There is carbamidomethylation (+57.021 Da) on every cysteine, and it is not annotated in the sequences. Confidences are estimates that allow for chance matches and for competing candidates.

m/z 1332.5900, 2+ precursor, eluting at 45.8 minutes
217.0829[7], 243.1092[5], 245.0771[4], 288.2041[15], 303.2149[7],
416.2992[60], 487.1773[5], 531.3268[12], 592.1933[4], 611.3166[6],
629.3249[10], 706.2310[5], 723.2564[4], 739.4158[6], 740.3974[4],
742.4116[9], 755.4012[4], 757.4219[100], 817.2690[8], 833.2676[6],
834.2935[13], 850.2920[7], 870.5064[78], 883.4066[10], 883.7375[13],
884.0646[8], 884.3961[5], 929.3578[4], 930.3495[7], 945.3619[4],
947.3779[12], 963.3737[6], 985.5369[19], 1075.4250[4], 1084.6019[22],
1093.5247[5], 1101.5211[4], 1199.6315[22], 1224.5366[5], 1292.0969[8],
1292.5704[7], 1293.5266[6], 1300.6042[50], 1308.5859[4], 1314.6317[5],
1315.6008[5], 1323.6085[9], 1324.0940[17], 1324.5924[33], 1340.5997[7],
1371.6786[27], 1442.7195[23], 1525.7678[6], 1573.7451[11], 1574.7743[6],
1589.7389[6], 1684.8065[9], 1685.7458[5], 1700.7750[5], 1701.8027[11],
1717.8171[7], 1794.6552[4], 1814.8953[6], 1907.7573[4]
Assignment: SEMDENQIQM[Oxidation]AGDDVDLPEDLRK
Chance of being right: 90%
Alternatives: n/a
Error: -1.4 ppm
Bond coverage: 17 of 22
Source protein: Complexin-4 (CPLX4, Q7Z7G2)
Taxon: Homo sapiens
Peak annotations:
ion	m/z
y6	757.4219
y7	870.5064
y3	416.2992
parent-CH4SO²⁺	1300.6042
parent-NH3²⁺ 13C	1324.5924
y12	1371.6786
y13	1442.7195
y10	1199.6315
y9	1084.6019
y8	985.5369
parent-NH3²⁺	1324.0940
b7	834.2935
b8	947.3779
y4	531.3268
parent-H2O²⁺	1323.6085
b7-NH3	817.2690
b2	217.0829
y2	303.2149
b8-NH3	930.3495
y15	1717.8171
internal PEDLR	611.3166
y14	1589.7389
b11	1293.5266
y6-H2O	739.4158
internal NQ	243.1092
b6	706.2310
y15-NH3	1700.7750
internal DENQ	487.1773
b5	592.1933
b9	1075.4250
b8-H2O	929.3578
y19²⁺	1101.5211
y6-NH3	740.3974
b17	1907.7573
internal DE	245.0771

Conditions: In terms of species, the sample is from Homo sapiens. The digest was prepared with trypsin. Peptides were fragmented with HCD.